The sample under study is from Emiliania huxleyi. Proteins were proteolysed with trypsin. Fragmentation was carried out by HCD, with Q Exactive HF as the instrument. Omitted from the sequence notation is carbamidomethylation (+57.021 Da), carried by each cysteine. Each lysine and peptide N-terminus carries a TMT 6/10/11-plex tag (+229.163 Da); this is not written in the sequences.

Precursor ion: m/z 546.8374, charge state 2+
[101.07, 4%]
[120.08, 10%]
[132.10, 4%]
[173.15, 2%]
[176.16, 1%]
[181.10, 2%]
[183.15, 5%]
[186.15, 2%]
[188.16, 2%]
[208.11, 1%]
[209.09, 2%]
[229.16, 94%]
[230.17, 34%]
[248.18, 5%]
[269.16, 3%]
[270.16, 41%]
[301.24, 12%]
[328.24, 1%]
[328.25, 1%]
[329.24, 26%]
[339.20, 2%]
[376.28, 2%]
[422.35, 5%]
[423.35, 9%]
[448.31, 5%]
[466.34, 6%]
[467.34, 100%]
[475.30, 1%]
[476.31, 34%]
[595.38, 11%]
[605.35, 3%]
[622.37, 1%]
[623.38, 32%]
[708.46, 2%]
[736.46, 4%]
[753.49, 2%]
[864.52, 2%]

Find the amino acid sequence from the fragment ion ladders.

Given a precursor m/z of 546.8374 and a charge of 2+, the neutral mass equals 1091.660 Da.

b ions in order from the N-terminus, measured from a proton (1.007):
b1 329.24: +328.23 = V with the terminal +229.16
b2 476.31: +147.07 = F
b3 623.38: +147.07 = F
b4 736.46: +113.08 = L/I
b5 864.52: +128.06 = Q
Remaining mass between the last b ion and MH+ - H2O: 210.14 = a gap, perhaps L/I + P

These steps get as far as VFFLQ[gap 210.14], leaving the gaps open. Read L as L or I.

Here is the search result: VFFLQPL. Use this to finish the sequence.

PL accounts for the 210.14 gap (calc. 210.137).
The whole peptide comes to 1091.658 Da, against 1091.660 measured.

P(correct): 0.99
Fragment matches: immonium Q at 101.07, immonium F at 120.08, y1 at 132.10, y2 at 229.16, tag ion at 230.17, a1 at 301.24, b1 at 329.24, y3-H2O at 339.20, a2 at 448.31, b2 at 476.31, a3 at 595.38, b3 at 623.38, a4 at 708.46, b4 at 736.46, b5 at 864.52